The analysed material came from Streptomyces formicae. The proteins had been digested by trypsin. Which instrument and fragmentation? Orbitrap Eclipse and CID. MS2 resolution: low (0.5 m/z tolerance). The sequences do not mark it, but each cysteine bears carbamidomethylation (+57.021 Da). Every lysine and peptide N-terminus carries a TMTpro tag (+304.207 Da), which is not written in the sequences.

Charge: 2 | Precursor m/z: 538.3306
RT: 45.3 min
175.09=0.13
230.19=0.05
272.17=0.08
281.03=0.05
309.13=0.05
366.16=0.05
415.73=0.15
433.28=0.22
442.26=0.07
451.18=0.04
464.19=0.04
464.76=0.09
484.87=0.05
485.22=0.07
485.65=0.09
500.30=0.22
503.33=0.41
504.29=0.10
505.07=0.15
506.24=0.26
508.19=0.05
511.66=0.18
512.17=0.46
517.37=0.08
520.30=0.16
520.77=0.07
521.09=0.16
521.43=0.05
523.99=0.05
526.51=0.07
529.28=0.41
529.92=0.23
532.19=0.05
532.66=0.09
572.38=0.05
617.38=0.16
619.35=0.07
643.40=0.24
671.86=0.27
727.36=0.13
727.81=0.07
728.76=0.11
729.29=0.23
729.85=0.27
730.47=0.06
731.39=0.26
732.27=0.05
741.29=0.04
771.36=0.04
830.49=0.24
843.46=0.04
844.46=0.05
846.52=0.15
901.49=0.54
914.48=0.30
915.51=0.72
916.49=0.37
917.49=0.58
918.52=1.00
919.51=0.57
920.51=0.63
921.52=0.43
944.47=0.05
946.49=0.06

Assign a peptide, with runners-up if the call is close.
- QALNVAR (99%)

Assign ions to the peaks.
- y1 +R, 175.09
- y4++ +NVA, 230.19
- y5 +L, 572.38
- y6 +A, 643.40
- b1 +Q, 433.28
- b2 +A, 504.29
- b3 +L, 617.38
- b4 +N, 731.39
- b5 +V, 830.49
- b6 +A, 901.49
- y4-NH3, 442.26
- p-H2O++, 529.28
- b4 M+1, 732.27